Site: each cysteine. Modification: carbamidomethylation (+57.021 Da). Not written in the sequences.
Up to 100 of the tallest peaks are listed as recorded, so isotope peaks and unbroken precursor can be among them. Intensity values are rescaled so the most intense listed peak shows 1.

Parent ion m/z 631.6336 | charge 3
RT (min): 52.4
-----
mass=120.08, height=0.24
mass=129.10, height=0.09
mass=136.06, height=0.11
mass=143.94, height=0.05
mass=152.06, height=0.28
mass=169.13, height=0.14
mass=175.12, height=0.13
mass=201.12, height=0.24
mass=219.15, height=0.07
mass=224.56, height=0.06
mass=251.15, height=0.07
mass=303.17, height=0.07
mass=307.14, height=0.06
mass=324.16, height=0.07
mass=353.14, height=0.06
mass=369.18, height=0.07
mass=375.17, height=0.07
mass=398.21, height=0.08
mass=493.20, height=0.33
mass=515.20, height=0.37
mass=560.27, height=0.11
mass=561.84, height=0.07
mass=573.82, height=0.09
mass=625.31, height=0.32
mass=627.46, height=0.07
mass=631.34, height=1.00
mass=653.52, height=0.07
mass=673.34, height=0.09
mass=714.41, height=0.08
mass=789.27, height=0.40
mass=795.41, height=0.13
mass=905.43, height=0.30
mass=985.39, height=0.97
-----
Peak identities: 985.39: y7; 789.27: y5; 515.20: y3; 493.20: y7++; 625.31: int PNYLH; 795.41: b7; 175.12: y1; 398.21: b7++; 251.15: int LH; 375.17: int PNY
What it could be:
#1 LGPNYLHIPVNCPY(+79.97)R, 0.90
Calculated mass: 1891.8804 Da; Share of listed intensity explained: 45%; Bond coverage: 5 of 14; Protein: Catalase (CAT, P04040); Location: 366-380; Protein's organism: Homo sapiens; Precursor neutral mass: 1891.879 Da; Residues the ladder does not order: L1-H7, P9-V10, N11-C12, P13-Y14

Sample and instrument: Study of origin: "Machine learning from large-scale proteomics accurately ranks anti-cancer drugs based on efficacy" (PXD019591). Organism of origin: Homo sapiens. The sample: material: cancer cell line. Digestion was done with trypsin. The data come from Q Exactive Plus.